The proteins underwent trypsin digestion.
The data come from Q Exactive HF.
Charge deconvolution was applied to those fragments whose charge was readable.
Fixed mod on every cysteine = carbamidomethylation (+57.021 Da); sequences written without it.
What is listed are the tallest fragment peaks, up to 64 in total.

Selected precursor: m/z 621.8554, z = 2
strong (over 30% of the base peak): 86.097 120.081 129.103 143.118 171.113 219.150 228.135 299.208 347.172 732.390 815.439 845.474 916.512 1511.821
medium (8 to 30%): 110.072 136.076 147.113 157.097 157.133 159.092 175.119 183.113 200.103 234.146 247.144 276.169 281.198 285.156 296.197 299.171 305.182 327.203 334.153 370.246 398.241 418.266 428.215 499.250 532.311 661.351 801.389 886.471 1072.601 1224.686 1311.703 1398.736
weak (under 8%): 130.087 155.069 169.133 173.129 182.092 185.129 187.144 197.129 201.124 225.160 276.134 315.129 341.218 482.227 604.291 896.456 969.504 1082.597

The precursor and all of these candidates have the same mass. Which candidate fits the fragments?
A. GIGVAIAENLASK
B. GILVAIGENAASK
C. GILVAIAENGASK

A.

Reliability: 99%
Labelled peaks: 86.097 [immonium L/I]; 129.103 [y1-H2O]; 130.087 [y1-NH3]; 143.118 [a2]; 147.113 [y1]; 157.097 [int GV]; 157.133 [int AI-CO]; 171.113 [b2]; 185.129 [int AI]; 228.135 [b3]; 234.146 [y2]; 299.171 [int NLA]; 299.208 [a4]; 305.182 [y3]; 315.129 [int AEN]; 327.203 [b4]; 341.218 [int IGVA]; 370.246 [a5]; 398.241 [b5]; 418.266 [y4]; 428.215 [int IAEN]; 532.311 [y5]; 661.351 [y6]; 732.390 [y7]; 845.474 [y8]; 916.512 [y9]; 1072.601 [y11]